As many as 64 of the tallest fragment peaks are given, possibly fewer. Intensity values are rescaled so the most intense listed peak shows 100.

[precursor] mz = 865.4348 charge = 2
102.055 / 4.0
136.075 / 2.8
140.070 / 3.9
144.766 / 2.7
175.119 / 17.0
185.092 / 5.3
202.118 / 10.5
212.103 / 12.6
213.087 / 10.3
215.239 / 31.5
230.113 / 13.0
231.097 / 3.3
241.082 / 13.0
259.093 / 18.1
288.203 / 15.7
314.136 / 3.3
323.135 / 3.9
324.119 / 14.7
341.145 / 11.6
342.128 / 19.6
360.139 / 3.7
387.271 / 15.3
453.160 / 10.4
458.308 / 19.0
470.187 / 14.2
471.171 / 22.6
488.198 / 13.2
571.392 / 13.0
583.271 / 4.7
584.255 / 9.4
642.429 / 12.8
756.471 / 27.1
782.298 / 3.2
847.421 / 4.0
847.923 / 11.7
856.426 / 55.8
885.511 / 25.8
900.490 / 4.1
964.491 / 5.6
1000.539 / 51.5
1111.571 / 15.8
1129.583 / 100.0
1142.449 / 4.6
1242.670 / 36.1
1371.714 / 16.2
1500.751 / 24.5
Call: QTEEIEDENALAVIR
Probability correct: 99%
PTMs: none | Chemical formula: C72H120N20O29 | Theoretical neutral mass: 1728.8530 Da | Mass error: +1.2 ppm | Bonds covered: 13 of 14 | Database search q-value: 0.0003 | Observed mass: 1728.855 Da
Fragment matches:
102.055 / 4.0 (immonium E)
136.075 / 2.8 (unassigned)
140.070 / 3.9 (unassigned)
144.766 / 2.7 (unassigned)
175.119 / 17.0 (y1)
185.092 / 5.3 (unassigned)
202.118 / 10.5 (a2)
212.103 / 12.6 (b2-H2O)
213.087 / 10.3 (b2-NH3)
215.239 / 31.5 (unassigned)
230.113 / 13.0 (b2)
231.097 / 3.3 (internal TE)
241.082 / 13.0 (internal EE-H2O)
259.093 / 18.1 (internal EE)
288.203 / 15.7 (y2)
314.136 / 3.3 (unassigned)
323.135 / 3.9 (unassigned)
324.119 / 14.7 (unassigned)
341.145 / 11.6 (b3-H2O)
342.128 / 19.6 (b3-NH3)
360.139 / 3.7 (internal TEE)
387.271 / 15.3 (y3)
453.160 / 10.4 (unassigned)
458.308 / 19.0 (y4)
470.187 / 14.2 (b4-H2O)
471.171 / 22.6 (b4-NH3)
488.198 / 13.2 (b4)
571.392 / 13.0 (y5)
583.271 / 4.7 (b5-H2O)
584.255 / 9.4 (b5-NH3)
642.429 / 12.8 (y6)
756.471 / 27.1 (y7)
782.298 / 3.2 (unassigned)
847.421 / 4.0 (unassigned)
847.923 / 11.7 (unassigned)
856.426 / 55.8 (precursor-H2O²⁺)
885.511 / 25.8 (y8)
900.490 / 4.1 (unassigned)
964.491 / 5.6 (unassigned)
1000.539 / 51.5 (y9)
1111.571 / 15.8 (y10-H2O)
1129.583 / 100.0 (y10)
1142.449 / 4.6 (b10-NH3)
1242.670 / 36.1 (y11)
1371.714 / 16.2 (y12)
1500.751 / 24.5 (y13)

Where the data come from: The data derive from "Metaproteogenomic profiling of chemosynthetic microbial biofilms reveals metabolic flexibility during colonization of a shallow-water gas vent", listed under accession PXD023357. Recorded for this sample: organism: microbial mat metagenome (Epsilon- and Gammaproteobacteria); material: filamentous microbial biofilm; setting: shallow-water marine gas vent, about 3 m depth; extract: total protein, Laemmli buffer and urea, in-gel trypsin digest; method: label-free nanoLC-MS/MS, C18, Q Exactive HF, data-dependent acquisition. For digestion, trypsin was used.